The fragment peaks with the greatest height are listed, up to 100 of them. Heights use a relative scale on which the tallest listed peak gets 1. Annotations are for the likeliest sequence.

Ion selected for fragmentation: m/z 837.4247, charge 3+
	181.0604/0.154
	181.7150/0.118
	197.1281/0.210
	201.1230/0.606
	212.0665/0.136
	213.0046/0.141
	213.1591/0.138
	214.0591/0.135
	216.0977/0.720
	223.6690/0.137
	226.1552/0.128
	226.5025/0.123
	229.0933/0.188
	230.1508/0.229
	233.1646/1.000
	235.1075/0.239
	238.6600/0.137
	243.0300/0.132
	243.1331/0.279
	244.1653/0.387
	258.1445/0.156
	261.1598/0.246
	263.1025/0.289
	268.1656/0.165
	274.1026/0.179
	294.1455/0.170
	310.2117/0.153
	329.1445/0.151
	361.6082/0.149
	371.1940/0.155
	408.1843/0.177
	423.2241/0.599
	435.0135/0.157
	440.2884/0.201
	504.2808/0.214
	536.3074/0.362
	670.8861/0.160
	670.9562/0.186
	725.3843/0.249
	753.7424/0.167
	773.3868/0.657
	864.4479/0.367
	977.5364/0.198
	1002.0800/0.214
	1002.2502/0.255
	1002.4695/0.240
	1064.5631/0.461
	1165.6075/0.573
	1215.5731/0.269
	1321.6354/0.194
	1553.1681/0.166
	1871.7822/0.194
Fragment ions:
ion	m/z
y3	423.2241
y4	536.3074
y7	864.4479
y8	977.5364
y9	1064.5631
y10	1165.6075
b2	216.0977
y2-H2O	258.1445
b7-H2O	725.3843
internal-ESG	274.1026
internal-NDV	329.1445
internal-QLE	371.1940
Best hit: SQLEATLESGESLTSLNDVIFEK [fairly high]
Modifications: none
Theoretical neutral mass: 2509.2435 Da
Protein: NAD kinase (nadK, Q8KG83)
Location: 118-140
Protein's organism: Chlorobaculum tepidum
Measured neutral mass: 2509.252 Da
Residues the ladder does not order: S1-Q2, L3-L13, N17-V19, F21-K23

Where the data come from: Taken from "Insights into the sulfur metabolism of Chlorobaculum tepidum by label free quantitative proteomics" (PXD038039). In terms of species, the sample is from Chlorobaculum tepidum TLS. The sample: material: whole cell lysate; time: 40 hours post incubation. Peptides were generated by digestion with trypsin. Fragmentation by HCD.